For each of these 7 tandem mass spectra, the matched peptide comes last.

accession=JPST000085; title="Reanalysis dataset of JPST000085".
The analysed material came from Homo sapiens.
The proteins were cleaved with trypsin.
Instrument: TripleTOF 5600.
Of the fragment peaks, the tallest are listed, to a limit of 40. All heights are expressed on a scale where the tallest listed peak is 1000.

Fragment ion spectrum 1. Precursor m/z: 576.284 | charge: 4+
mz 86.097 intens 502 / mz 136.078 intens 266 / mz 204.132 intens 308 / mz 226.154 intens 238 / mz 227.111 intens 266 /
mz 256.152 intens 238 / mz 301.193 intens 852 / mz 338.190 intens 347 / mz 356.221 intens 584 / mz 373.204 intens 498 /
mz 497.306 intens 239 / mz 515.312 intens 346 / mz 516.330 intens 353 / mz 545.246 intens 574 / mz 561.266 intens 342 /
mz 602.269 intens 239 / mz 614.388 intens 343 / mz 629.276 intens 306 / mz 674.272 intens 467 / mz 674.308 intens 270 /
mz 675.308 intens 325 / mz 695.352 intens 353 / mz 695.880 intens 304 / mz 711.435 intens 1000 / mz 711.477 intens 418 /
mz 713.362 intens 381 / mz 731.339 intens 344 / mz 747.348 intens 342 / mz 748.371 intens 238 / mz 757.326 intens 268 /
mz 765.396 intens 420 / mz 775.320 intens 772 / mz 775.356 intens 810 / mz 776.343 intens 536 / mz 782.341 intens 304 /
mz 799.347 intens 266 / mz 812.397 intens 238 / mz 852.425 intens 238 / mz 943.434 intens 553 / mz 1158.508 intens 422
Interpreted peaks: 86.097: L/I immonium, 204.132: y2, 227.111: b2-NH3, 356.221: y7++, 497.306: y5-H2O, 515.312: y5, 545.246: b4, 614.388: y6, 674.272: b5, 711.435: y7, 757.326: b6-H2O, 775.320: b6, 943.434: b8, 1158.508: b10
Peptide call: SRWDETPASQMGGSTPVLTPGK, probability 90%
Molecular formula: C98H156N28O34S
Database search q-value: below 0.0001

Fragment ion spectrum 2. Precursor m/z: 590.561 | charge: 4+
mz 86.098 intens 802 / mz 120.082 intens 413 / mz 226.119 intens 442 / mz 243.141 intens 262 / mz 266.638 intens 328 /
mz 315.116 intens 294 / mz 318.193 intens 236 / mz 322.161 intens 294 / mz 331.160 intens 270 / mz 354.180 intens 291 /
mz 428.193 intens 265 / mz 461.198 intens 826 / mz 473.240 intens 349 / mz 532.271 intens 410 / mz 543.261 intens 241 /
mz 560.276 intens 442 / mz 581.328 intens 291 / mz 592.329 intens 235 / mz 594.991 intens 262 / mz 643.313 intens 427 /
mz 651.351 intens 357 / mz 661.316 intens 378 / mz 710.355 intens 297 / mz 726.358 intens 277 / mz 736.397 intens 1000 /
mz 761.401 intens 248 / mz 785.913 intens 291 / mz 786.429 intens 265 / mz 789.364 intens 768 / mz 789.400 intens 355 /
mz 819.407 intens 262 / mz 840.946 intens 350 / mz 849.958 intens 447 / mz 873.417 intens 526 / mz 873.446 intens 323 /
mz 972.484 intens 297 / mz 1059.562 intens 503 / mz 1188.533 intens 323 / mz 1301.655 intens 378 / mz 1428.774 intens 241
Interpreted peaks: 86.098: L/I immonium, 120.082: F immonium, 322.161: b6-H2O++, 331.160: b6++, 461.198: b4, 473.240: b9++, 532.271: a5, 560.276: b5, 581.328: y4, 643.313: b6-H2O, 661.316: b6, 710.355: y5, 736.397: y12++, 785.913: y13++, 789.364: b7, 840.946: y14-H2O++, 849.958: y14++, 873.417: y6, 972.484: y7, 1301.655: y10
Peptide call: RGSC[Carbamidomethyl]VTQVGLLESVYEMFRK, probability 90%
Molecular formula: C102H167N29O31S2
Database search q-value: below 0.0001

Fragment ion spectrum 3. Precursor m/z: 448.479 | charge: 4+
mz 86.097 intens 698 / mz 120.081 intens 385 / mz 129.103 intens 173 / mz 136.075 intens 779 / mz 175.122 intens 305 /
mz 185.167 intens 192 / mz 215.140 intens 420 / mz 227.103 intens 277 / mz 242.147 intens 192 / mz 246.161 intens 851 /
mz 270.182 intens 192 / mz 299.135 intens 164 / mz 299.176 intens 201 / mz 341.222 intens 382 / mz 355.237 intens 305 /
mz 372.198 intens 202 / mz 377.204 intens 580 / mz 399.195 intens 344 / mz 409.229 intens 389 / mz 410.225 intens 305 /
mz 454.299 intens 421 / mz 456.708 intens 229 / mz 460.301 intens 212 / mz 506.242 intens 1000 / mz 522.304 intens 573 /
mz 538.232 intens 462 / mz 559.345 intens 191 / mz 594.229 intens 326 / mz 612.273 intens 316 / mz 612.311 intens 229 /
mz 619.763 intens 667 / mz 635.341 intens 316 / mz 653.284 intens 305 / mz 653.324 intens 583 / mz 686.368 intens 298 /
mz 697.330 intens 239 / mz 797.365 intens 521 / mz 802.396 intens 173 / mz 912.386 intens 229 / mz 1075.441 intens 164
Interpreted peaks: 86.097: L/I immonium, 136.075: Y immonium, 175.122: y1, 185.167: a2, 246.161: y2, 270.182: b3, 341.222: b4, 454.299: b5, 456.708: y8++, 538.232: y9++, 619.763: y10++, 797.365: y7, 912.386: y8, 1075.441: y9
Peptide call: LVGAIVYYDGQHNDAR, probability 99%
Molecular formula: C79H119N23O25
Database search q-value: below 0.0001

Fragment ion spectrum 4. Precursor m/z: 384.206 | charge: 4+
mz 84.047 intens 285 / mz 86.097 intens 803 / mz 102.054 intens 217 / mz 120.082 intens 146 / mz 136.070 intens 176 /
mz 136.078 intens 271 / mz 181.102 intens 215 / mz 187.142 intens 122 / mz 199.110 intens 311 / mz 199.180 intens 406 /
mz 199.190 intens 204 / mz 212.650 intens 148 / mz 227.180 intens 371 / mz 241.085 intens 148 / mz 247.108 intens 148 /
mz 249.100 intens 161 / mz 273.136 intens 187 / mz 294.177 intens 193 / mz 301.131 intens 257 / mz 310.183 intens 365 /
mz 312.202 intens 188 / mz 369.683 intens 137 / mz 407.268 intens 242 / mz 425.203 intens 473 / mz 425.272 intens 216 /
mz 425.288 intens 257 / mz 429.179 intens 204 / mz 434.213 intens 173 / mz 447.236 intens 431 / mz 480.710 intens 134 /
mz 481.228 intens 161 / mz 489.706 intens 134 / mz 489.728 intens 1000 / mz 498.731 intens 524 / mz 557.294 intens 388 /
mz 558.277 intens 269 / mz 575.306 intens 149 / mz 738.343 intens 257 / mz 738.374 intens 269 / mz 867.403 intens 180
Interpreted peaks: 86.097: L/I immonium, 102.054: E immonium, 136.078: Y immonium, 199.110: int(PT), 199.180: a2, 227.180: b2, 273.136: int(HY-CO), 301.131: int(HY), 369.683: y5++, 407.268: b4-H2O, 425.203: y6-H2O++, 425.272: b4, 447.236: y3, 489.728: y7-H2O++, 498.731: y7++, 558.277: y4-NH3, 738.343: y5, 867.403: y6
Peptide call: IIPTLEEYQHYK, probability 98%
Molecular formula: C72H108N16O21
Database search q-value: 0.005

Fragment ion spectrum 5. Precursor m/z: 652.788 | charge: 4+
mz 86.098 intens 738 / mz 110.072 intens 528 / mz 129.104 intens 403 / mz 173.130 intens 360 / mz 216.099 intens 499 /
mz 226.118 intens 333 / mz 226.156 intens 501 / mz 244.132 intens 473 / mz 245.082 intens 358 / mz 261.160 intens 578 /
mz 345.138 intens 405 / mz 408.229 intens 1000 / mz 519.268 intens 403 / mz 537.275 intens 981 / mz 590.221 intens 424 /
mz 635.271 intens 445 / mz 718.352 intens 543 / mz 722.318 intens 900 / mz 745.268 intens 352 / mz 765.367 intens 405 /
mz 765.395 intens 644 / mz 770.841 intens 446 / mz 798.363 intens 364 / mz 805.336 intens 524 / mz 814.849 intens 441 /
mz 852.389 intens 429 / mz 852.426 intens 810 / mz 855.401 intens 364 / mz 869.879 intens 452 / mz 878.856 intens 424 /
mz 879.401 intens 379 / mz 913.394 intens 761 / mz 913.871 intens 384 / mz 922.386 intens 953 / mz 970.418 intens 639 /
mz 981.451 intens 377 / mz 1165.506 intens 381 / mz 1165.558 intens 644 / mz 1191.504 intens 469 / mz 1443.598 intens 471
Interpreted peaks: 86.098: L/I immonium, 110.072: H immonium, 129.104: y1-H2O, 216.099: b2, 226.156: int(PK), 244.132: y2-NH3, 261.160: y2, 345.138: b3, 408.229: y3, 519.268: y4-H2O, 537.275: y4, 635.271: y5-NH3, 722.318: b12++, 765.367: y6, 770.841: b13++, 798.363: y20+++, 805.336: b14-H2O++, 852.426: y7, 869.879: b15-H2O++, 878.856: b15++, 913.394: b16-H2O++, 913.871: b16-NH3++, 922.386: b16++, 970.418: b17-NH3++, 981.451: y8, 1165.506: b20-H2O++, 1165.558: y10, 1191.504: b10, 1443.598: b12
Peptide call: SQEEPKDTFEHDPSESIDEFNK, probability 99%
Molecular formula: C111H162N28O45
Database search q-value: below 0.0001

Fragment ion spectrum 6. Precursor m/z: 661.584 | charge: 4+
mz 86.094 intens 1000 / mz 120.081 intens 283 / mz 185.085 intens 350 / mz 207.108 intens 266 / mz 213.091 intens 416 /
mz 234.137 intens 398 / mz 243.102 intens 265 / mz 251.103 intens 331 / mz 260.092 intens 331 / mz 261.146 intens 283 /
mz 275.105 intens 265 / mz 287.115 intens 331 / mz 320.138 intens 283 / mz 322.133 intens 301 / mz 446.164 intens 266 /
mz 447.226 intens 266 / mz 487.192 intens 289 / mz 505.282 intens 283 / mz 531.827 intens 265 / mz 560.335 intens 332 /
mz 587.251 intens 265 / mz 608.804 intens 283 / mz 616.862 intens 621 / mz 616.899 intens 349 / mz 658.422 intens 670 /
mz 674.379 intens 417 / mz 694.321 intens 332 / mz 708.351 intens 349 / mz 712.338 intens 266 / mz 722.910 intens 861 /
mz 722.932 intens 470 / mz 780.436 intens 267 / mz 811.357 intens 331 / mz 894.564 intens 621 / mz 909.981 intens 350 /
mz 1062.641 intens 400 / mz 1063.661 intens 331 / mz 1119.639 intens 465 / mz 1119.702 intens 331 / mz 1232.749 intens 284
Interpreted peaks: 86.094: L/I immonium, 120.081: F immonium, 251.103: int(SY), 531.827: y10++, 560.335: y11++, 658.422: y6, 674.379: y13++, 694.321: b7-H2O, 712.338: b7, 722.910: y14++, 780.436: y15++, 894.564: y8, 909.981: y18++, 1062.641: y10, 1232.749: y12
Peptide call: VSFSYAGLSGDDPDLGPAHVVTVIAR, probability 90%
Molecular formula: C118H183N31O38
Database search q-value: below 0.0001

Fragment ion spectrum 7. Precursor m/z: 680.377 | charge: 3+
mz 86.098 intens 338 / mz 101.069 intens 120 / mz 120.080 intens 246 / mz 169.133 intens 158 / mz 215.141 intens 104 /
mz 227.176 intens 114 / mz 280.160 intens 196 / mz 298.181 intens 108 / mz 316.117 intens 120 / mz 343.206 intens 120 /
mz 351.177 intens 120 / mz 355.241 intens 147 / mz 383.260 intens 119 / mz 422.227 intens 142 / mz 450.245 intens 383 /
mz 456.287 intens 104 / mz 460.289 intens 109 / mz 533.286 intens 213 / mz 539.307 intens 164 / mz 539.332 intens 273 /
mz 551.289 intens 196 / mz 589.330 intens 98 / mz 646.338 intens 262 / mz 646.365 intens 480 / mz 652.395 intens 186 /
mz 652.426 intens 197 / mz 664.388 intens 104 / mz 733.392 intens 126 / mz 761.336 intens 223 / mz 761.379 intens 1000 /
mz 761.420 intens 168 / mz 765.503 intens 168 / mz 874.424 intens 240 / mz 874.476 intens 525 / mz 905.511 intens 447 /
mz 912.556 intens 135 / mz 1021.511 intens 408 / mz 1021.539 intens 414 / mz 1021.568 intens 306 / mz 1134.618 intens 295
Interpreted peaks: 86.098: L/I immonium, 120.080: F immonium, 215.141: int(TL), 227.176: int(LL), 298.181: int(PVT), 316.117: int(GEE), 355.241: int(LQL), 450.245: b5, 456.287: int(TLQL), 460.289: y4, 533.286: b6-H2O, 551.289: b6, 589.330: y5, 646.338: y6, 646.365: b7-H2O, 761.379: y7, 874.476: y8, 905.511: b9, 1021.511: y9, 1134.618: y10
Peptide call: [Gln->pyro-Glu]-QAAPVTLQLLFLDGEEALK, probability 90%
Molecular formula: C94H151N21O29
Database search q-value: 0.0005